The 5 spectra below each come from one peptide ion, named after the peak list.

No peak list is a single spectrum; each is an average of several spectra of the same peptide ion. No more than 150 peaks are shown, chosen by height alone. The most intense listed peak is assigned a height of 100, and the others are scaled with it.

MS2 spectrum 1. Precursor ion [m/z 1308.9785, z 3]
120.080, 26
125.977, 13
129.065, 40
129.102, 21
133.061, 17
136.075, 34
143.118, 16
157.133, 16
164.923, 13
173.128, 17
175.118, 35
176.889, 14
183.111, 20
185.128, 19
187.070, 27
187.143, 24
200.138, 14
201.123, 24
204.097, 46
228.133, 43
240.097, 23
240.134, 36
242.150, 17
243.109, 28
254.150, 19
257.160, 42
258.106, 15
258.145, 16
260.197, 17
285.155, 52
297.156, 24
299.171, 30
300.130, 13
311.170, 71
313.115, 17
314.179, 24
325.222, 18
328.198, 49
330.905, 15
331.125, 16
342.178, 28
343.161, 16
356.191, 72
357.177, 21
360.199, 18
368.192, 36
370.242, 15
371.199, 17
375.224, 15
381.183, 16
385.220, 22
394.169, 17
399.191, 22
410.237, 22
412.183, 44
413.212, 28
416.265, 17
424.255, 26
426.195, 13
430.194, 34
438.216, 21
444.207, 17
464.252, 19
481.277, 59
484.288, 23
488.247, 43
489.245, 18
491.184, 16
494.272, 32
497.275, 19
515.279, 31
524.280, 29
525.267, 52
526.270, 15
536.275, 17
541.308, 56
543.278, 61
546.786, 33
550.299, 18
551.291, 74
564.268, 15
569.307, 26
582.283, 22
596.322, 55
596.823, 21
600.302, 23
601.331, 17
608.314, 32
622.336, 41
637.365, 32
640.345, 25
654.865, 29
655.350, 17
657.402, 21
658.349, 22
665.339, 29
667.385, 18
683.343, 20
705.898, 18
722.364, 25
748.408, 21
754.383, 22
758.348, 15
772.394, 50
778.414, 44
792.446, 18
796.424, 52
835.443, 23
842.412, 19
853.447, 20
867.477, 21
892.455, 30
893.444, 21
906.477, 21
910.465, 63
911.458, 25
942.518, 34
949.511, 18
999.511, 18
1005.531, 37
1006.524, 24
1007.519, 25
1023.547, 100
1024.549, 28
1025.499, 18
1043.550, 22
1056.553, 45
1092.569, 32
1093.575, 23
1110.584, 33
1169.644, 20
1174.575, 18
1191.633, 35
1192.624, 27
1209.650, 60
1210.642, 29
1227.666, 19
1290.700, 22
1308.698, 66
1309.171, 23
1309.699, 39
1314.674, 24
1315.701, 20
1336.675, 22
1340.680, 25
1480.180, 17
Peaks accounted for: y2 133.061, y3 204.097, y7 488.247, y8 601.331, y9 658.349, y11 772.394, y13 942.518, y14 999.511, y15 1056.553, y16 1169.644, y19 1340.680, b2 201.123, b3 258.145, b5 444.207, b6 543.278, b7 600.302, b9 796.424, b10 910.465, b11 1023.547, b12 1110.584, b13 1209.650, y4-H2O 299.171, b2-H2O 183.111, b3-H2O 240.134, b5-H2O 426.195, b6-H2O 525.267, b7-H2O 582.283, b9-H2O 778.414, b10-H2O 892.455, b10-NH3 893.444, b11-H2O 1005.531, b12-H2O 1092.569, b13-H2O 1191.633, b14-H2O 1290.700, a2 173.128, a6 515.279, int GGL 228.133, int GLA 242.150, int VGP 254.150, int GGGL 285.155, int PVN 311.170, int SGEG 331.125, int GEGV 343.161, int GPVN 368.192, int PVNI 424.255, immonium Y 136.075, y7 13C 489.245, b6-H2O 13C 526.270, b10 13C 911.458, b11-H2O 13C 1006.524, b11-H2O 13C2 1007.519, b11 13C 1024.549, b12-H2O 13C 1093.575, b13-H2O 13C 1192.624, b13 13C 1210.642
Call: LSGEGVGPVNISVVTSSVSSGYGSGSGYGGGLGGGLGGGLGGGLAGG
How sure: high
PTMs: none; Elemental formula: C166H266N48O62; Backbone bonds with an ion: 21 of 46; From protein: Keratin, type II cytoskeletal 5 (KRT5, P13647)

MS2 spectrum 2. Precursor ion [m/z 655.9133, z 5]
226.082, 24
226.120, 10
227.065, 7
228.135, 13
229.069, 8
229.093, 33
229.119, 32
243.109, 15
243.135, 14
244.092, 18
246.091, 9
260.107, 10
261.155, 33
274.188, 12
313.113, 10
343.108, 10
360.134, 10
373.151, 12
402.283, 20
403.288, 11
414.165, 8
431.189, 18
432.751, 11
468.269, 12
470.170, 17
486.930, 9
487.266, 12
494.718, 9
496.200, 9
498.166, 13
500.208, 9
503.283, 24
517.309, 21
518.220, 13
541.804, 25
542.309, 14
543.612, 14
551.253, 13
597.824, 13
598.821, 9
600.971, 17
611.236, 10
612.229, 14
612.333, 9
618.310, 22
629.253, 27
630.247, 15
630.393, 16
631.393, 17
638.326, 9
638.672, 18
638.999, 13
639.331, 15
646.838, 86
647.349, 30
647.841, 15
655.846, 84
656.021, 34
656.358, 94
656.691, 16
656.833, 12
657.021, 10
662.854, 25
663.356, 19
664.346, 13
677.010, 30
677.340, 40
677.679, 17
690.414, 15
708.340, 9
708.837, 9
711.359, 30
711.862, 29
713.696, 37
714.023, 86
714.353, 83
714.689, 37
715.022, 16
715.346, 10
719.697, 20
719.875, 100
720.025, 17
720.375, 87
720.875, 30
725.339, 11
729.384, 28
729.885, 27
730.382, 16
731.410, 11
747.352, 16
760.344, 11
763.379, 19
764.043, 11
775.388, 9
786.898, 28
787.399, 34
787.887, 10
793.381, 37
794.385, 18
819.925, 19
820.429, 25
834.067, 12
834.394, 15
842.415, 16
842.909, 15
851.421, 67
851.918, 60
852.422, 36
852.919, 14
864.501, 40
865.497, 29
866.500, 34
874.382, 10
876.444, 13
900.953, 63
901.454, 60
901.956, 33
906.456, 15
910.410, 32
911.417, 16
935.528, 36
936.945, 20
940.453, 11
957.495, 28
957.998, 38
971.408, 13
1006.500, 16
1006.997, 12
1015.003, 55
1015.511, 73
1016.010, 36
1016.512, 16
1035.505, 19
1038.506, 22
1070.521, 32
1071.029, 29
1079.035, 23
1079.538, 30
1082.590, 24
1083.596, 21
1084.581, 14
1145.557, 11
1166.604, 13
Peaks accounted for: y2 261.155, y4 503.283, y5 618.310, y6 747.352, y7 910.410, y8 1038.506, y9 1166.604, y11^2 729.384, y12^2 786.898, y13^2 851.421, y14^2 900.953, y14^3 600.971, y15^2 957.495, y15^3 638.672, y16^2 1015.003, y16^3 677.010, y17^2 1079.035, y17^3 719.697, y18^3 763.379, b4 431.189, b5 518.220, b7 760.344, b8 874.382, y4-H2O^2 243.135, y13-H2O^2 842.415, y16-NH3^2 1006.500, y17-NH3^2 1070.521, b4-NH3 414.165, b5-H2O 500.208, b6-H2O 629.253, b9-NH3 971.408, int NNM 360.134, b6-H2O 13C 630.247, y15^3 13C 638.999, y15^3 13C2 639.331, y16^3 13C 677.340, y16^3 13C2 677.679, y17^3 13C 720.025, y11^2 13C 729.885, y11^2 13C2 730.382, y12^2 13C 787.399, y12^2 13C2 787.887, y13-H2O^2 13C 842.909, y13^2 13C 851.918, y13^2 13C2 852.422, y13^2 13C3 852.919, y14^2 13C 901.454, y14^2 13C2 901.956, y7 13C 911.417, y15^2 13C 957.998, y16-NH3^2 13C 1006.997, y16^2 13C 1015.511, y16^2 13C2 1016.010, y16^2 13C3 1016.512, y17-NH3^2 13C 1071.029, y17^2 13C 1079.538
Call: TSQNSELNNMQDLVEDYKKKYEDEINK
How sure: very high
PTMs: none; Elemental formula: C138H219N37O53S; Backbone bonds with an ion: 19 of 26; From protein: Keratin, type II cytoskeletal 2 epidermal (KRT2, P35908)

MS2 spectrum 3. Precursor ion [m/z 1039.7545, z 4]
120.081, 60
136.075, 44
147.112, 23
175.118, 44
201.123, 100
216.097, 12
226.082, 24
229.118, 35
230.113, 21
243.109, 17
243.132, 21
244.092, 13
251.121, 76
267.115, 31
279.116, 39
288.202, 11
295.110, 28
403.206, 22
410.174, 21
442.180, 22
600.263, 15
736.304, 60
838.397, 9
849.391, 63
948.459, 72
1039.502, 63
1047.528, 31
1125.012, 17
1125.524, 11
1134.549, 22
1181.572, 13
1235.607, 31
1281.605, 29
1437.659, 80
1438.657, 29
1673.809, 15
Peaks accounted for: y1 175.118, y3 403.206, y6 736.304, y7 849.391, y8 948.459, y9 1047.528, y10 1134.549, y11 1235.607, y13 1437.659, int LS 201.123, int SQ 216.097, int QT 230.113, int EI 243.132, immonium F 120.081, immonium Y 136.075, y13 13C 1438.657
Call: LTDEINFLRALYDAELSQM(ox)QTHISDTSVVLSMDNNR
How sure: high
PTMs: oxidation on M19; Elemental formula: C176H283N49O63S2; Backbone bonds with an ion: 9 of 35

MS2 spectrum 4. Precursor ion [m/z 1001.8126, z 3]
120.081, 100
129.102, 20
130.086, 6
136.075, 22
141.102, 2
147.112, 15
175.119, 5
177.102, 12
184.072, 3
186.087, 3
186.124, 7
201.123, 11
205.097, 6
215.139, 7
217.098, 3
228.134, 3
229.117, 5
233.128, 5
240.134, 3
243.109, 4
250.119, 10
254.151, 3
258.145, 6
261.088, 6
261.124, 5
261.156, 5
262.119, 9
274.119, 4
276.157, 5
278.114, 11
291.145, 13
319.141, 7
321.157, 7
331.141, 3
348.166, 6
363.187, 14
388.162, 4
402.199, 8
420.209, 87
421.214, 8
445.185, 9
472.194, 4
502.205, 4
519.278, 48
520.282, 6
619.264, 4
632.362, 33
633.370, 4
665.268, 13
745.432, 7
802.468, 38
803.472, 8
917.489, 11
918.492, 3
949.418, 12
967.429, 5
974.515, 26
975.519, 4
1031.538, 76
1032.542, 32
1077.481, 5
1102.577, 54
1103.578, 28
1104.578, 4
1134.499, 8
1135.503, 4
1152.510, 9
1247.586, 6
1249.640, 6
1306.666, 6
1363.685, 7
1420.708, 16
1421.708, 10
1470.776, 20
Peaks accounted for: y1 147.112, y2 276.157, y3 363.187, y4 420.209, y5 519.278, y6 632.362, y8 802.468, y9 917.489, y10 974.515, y11 1031.538, y12 1102.577, y13 1249.640, y14 1306.666, y15 1363.685, y16 1420.708, b12 967.429, b15 1152.510, y1-H2O 129.102, y1-NH3 130.086, y2-H2O 258.145, y4-H2O 402.199, b3-H2O 184.072, b4-H2O 331.141, b5-H2O 388.162, b6-H2O 445.185, b7-H2O 502.205, b8-H2O 665.268, b12-H2O 949.418, b14-H2O 1077.481, b15-H2O 1134.499, b16-H2O 1247.586, int GF-CO 177.102, int GAG 186.087, int GF 205.097, int GGL 228.134, int GFG 262.119, int GGY 278.114, int GFGG 319.141, immonium F 120.081, immonium Y 136.075, y4 13C 421.214, y5 13C 520.282, y6 13C 633.370, y8 13C 803.472, y9 13C 918.492, y10 13C 975.519, y11 13C 1032.542, y12 13C 1103.578, y12 13C2 1104.578, b15-H2O 13C 1135.503, y16 13C 1421.708
Call: GSGFGGGYGGGLGAGLGGGFGGGFAGGDGLLVGSEK
How sure: very high
PTMs: none; Elemental formula: C132H195N37O44; Backbone bonds with an ion: 17 of 35; From protein: Keratin, type I cytoskeletal 14 (KRT14, P02533)

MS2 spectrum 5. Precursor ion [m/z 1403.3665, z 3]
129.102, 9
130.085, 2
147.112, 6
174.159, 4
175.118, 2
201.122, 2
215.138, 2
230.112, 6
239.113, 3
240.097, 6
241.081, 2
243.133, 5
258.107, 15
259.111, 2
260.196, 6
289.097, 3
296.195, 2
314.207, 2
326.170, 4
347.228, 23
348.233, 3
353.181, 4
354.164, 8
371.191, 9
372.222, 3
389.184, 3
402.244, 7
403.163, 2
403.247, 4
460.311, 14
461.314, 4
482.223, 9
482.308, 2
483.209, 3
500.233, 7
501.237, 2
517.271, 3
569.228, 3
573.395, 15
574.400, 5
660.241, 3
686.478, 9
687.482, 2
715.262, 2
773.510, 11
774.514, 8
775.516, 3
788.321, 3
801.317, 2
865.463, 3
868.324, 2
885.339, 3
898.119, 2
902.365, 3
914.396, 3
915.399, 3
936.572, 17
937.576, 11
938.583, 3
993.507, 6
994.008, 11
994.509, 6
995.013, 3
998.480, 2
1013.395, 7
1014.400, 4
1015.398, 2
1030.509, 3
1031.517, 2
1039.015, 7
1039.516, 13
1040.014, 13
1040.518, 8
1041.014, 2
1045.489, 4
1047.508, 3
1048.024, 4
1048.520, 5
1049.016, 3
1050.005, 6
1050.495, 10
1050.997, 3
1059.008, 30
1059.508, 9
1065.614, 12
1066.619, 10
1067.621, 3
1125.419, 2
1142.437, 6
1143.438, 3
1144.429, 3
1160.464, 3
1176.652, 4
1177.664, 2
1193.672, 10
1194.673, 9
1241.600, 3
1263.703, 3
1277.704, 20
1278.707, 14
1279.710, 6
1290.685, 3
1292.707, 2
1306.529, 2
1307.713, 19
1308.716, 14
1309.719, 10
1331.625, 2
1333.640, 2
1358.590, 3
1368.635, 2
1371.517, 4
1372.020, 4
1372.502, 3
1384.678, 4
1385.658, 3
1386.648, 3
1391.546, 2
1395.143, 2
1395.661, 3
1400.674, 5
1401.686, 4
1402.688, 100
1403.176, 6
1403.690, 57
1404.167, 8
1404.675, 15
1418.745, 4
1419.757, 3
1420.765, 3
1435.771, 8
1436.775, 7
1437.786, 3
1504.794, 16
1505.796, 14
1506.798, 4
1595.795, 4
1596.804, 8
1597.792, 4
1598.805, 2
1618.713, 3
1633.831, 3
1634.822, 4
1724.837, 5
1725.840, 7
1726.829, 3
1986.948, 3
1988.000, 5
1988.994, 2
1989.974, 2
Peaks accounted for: y1 147.112, y2 260.196, y3 347.228, y4 460.311, y5 573.395, y6 686.478, y7 773.510, y8 936.572, y9 1065.614, y10 1193.672, y11 1307.713, y12 1435.771, y13 1595.795, y14 1724.837, y17^2 1048.024, b3 389.184, y1-H2O 129.102, y1-NH3 130.085, y10-NH3 1176.652, y11-NH3 1290.685, y12-NH3 1418.745, y17-H2O^2 1039.015, b15-H2O 1725.840, int SLL-H2O 296.195, int SLL 314.207, int IQE-H2O 353.181, int IQE 371.191, int IEC(cam) 403.163, int QEIE 500.233, y3 13C 348.233, y4 13C 461.314, int QEIE 13C 501.237, y5 13C 574.400, y6 13C 687.482, y7 13C 774.514, y7 13C2 775.516, y8 13C 937.576, y8 13C2 938.583, y17-H2O^2 13C 1039.516, y17-H2O^2 13C2 1040.014, y17-H2O^2 13C3 1040.518, y17^2 13C 1048.520, y17^2 13C2 1049.016, y9 13C 1066.619, y9 13C2 1067.621, y10-NH3 13C 1177.664, y10 13C 1194.673, y11 13C 1308.716, y11 13C2 1309.719, y12-NH3 13C 1419.757, y12-NH3 13C2 1420.765, y12 13C 1436.775, y12 13C2 1437.786, y13 13C 1596.804, y13 13C2 1597.792, y13 13C3 1598.805, b15-H2O 13C 1726.829
Call: QM(ox)IQEQISNLEAQITDVRQEIEC(cam)QNQEYSLLLSIK
How sure: high
PTMs: oxidation on M2 and carbamidomethylation on C23; Elemental formula: C178H295N49O64S2; Backbone bonds with an ion: 16 of 34; From protein: Keratin, type I cytoskeletal 9 (KRT9, P35527)

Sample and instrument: Sample origin: Homo sapiens. Ion dissociation was performed by HCD.